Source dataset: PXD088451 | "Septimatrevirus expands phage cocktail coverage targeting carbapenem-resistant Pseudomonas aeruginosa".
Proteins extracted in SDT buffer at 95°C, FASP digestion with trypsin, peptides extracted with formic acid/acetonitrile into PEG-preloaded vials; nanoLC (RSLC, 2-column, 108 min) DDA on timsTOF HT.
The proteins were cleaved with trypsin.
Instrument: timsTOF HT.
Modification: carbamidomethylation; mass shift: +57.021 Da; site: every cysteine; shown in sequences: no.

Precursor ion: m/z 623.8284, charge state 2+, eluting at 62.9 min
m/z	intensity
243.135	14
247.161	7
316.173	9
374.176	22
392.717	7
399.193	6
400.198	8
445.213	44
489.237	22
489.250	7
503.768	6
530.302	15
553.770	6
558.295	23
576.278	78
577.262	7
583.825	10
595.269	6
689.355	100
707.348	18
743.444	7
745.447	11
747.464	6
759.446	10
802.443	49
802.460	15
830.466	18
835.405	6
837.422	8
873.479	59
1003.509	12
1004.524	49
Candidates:
- LEMAILSQDAR (secure, 99%)
Modified residues: none
Calculated mass: 1245.6387 Da
Matched intensity: 72%
Backbone bonds with an ion: 6 of 10
Measured neutral mass: 1245.642 Da
Residues the ladder does not order: L1-E2, Q8-R11
Peak assignments:
* 243.135 = b2
* 374.176 = b3
* 392.717 = y7-H2O 2+
* 445.213 = b4
* 489.237 = y4
* 530.302 = a5
* 558.295 = b5
* 576.278 = y5
* 689.355 = y6
* 802.443 = y7
* 873.479 = y8
* 1004.524 = y9